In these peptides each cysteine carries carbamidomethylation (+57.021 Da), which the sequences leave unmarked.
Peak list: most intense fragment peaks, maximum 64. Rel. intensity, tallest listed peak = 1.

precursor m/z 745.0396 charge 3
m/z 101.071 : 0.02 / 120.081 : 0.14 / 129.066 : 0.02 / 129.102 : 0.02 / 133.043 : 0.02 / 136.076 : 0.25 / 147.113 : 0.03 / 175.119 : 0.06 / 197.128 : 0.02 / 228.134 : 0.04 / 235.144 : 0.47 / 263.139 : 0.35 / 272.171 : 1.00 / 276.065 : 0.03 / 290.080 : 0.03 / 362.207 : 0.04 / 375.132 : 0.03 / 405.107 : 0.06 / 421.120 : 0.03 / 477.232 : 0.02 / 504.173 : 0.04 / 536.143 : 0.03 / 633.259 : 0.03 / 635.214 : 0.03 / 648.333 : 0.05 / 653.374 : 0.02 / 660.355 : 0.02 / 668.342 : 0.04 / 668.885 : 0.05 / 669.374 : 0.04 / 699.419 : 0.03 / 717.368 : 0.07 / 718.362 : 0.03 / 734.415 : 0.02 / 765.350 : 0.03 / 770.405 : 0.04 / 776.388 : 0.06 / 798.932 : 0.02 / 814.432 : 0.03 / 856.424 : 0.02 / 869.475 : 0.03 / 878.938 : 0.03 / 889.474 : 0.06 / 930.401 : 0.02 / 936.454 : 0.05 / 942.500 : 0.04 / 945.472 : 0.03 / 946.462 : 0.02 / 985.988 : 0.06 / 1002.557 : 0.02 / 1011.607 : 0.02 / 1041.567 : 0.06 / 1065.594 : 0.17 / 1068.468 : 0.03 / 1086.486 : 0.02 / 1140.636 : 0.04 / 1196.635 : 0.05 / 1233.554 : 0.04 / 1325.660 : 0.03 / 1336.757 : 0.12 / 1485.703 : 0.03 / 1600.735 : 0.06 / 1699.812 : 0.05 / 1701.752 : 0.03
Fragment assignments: y(1) +R at 175.119, y(2) +P at 272.171, y(6) at 699.419, y(8) +QD at 942.500, y(9) +V at 1041.567, y(10) +V at 1140.636, y(12) +PV at 1336.757, y(12)++ at 668.885, y(15)++ +CEM at 878.938, y(16)++ +D at 936.454, y(17)++ +V at 985.988, b(2) +YV at 263.139, b(3) +V at 362.207, b(4) +D at 477.232, a(2) at 235.144, int PV at 197.128, int VQ at 228.134, int DC at 276.065, int CE at 290.080, int VDC at 375.132, int DCE at 405.107, int CEM at 421.120, int VDCE at 504.173, Q immonium at 101.071, C(cam) immonium at 133.043, Y immonium at 136.076
Candidate sequences:
1. YVVDCEMPVVVQDAIKDPR - 99%
Molecular formula: C97H157N25O31S2; Monoisotopic mass: 2232.0919 Da; Precursor error: +2.3 ppm; Share of listed intensity explained: 66%; Cleavages seen: 10 of 18; Protein match: diguanylate cyclase (RL2657, Q1MFX8); Precursor neutral mass: 2232.097 Da; Residues the ladder does not order: Y1-V2, C5-M7, P8-V9, Q12-D13, A14-D17
Probable second peptide in the scan: HPLSSQDFSSFLLQAQSSGAK (3+, m/z 745.71): y(1) at 147.113, y(7) at 648.333, b(7) at 765.350, y(8) at 776.388, y(9) at 889.474, y(10) at 1002.557, b(10) at 1086.486, b(11) at 1233.554

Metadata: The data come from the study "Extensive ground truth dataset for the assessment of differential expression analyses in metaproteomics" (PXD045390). The protein sample was treated with trypsin for digestion. Instrument and fragmentation method: Orbitrap Exploris 480, HCD.